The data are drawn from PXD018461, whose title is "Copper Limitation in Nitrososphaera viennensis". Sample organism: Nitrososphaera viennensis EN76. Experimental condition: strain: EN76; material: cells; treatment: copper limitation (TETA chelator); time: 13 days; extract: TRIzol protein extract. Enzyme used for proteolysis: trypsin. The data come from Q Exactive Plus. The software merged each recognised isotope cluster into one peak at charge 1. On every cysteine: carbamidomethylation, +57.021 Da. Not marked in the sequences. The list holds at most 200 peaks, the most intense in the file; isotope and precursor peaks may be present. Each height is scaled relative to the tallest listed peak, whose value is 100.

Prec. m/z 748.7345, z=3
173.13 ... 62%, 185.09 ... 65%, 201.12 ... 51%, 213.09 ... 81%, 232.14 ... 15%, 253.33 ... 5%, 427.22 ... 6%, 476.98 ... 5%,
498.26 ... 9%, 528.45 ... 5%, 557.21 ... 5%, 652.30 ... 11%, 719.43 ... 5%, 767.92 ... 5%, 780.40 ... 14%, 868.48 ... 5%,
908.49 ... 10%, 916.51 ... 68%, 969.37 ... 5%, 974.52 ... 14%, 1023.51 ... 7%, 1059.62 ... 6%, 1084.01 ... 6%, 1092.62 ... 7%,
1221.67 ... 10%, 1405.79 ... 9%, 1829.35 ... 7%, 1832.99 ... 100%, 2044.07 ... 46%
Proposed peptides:
* VTPDPSIEAIEAIKKQYEGR (99%)
Mods: none
Elemental formula: C99H162N26O33
Calculated mass: 2243.1798 Da
From protein: Putative iron-containing alcohol dehydrogenase (NVIE_027580, A0A060HPH1)
Position in protein: 55-74
Protein's organism: Nitrososphaera viennensis
Residues the ladder does not order: V1-T2, P3-D4, P5-I7, A9-I10, A12-I13, Q16-E18, G19-R20
Matched peaks:
m/z 173.13: a2
m/z 185.09: PS internal
m/z 201.12: b2
m/z 213.09: PD internal
m/z 232.14: y2
m/z 498.26: PSIEA internal
m/z 652.30: y5
m/z 767.92: y13(2+)
m/z 780.40: y6
m/z 908.49: y7
m/z 916.51: y16(2+)
m/z 1092.62: y9
m/z 1221.67: y10
m/z 1405.79: y12
m/z 2044.07: y18